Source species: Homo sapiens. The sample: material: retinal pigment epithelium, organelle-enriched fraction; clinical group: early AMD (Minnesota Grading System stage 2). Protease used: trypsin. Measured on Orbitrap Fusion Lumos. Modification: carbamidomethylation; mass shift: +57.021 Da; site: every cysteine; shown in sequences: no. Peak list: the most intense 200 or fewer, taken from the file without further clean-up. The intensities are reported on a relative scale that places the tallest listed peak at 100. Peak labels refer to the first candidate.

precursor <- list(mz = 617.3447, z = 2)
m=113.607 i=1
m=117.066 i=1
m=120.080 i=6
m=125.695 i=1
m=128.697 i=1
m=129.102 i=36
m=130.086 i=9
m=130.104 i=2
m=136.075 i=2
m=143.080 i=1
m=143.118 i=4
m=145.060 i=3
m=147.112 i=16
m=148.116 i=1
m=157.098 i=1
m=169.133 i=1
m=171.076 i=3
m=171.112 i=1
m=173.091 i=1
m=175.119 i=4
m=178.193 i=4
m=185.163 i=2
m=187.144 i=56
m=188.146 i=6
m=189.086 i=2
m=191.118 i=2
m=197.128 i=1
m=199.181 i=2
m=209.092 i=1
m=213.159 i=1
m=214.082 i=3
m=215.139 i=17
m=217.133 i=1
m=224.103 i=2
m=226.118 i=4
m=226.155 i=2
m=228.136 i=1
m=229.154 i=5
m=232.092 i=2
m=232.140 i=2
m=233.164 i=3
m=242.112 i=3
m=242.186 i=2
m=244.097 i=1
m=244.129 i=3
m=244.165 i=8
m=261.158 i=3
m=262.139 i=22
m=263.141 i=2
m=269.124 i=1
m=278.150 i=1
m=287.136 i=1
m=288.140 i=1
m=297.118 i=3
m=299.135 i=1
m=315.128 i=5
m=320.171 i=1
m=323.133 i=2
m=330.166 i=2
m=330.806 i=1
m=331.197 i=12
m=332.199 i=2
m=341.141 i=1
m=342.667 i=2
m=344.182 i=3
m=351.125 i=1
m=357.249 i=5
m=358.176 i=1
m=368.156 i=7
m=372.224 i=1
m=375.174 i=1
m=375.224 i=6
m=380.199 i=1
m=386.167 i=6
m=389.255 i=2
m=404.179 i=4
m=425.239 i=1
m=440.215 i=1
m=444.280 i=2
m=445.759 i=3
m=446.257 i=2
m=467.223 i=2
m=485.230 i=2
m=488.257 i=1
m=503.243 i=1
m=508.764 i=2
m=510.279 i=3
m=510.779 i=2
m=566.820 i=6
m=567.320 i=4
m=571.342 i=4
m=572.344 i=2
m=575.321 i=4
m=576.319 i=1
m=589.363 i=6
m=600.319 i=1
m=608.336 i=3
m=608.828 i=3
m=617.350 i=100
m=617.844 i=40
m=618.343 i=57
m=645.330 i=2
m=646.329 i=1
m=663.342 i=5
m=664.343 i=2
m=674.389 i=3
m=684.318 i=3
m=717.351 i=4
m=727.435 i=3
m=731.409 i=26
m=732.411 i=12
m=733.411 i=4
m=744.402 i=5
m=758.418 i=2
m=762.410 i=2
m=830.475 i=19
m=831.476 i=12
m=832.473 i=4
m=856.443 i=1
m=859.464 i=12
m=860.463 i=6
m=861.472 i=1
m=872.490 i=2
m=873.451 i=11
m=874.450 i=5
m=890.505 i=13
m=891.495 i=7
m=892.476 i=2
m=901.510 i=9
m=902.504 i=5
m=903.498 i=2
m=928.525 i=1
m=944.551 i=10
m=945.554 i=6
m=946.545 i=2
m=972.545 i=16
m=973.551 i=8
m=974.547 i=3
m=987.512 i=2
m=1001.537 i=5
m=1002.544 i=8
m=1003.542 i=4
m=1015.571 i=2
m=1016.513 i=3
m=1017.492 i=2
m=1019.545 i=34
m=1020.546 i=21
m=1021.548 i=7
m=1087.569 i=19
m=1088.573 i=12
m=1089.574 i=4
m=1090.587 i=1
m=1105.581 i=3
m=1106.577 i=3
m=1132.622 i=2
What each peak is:
ion	m/z
y1-18	129.102
y1-17	130.086
y1-18 M+1	130.104
immonium Y	136.075
y1	147.112
y1 M+1	148.116
internal VI-28	185.163
a2	187.144
a2 M+1	188.146
b2-18	197.128
internal VI	213.159
b2	215.139
y2-18	244.129
y2	262.139
y2 M+1	263.141
internal YR	320.171
b3	344.182
y3	375.224
internal PVID	425.239
y7^2	445.759
y7^2 M+1	446.257
y8^2	510.279
y8^2 M+1	510.779
y9^2	566.820
y9^2 M+1	567.320
y5	571.342
y5 M+1	572.344
parent-18^2	608.336
parent-17^2	608.828
b5-18	645.330
b5-18 M+1	646.329
b5	663.342
b5 M+1	664.343
y6	727.435
b7	859.464
b7 M+1	860.463
b7 M+2	861.472
y7-18	872.490
y7	890.505
a8	944.551
a8 M+1	945.554
b8	972.545
b8 M+1	973.551
b8 M+2	974.547
y8-18	1001.537
y8-17	1002.544
y8-17 M+1	1003.542
y8	1019.545
y8 M+1	1020.546
y8 M+2	1021.548
b9	1087.569
b9 M+1	1088.573
b9 M+2	1089.574
y9	1132.622
Assignment: TLEYRPVIDK, 99%
Modified residues: none
Elemental formula: C56H92N14O17
Precursor mass error: -1.3 ppm
Intensity explained: 45%
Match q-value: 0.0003
Organism: Homo sapiens
Order not fixed by the main ion series: P6-V7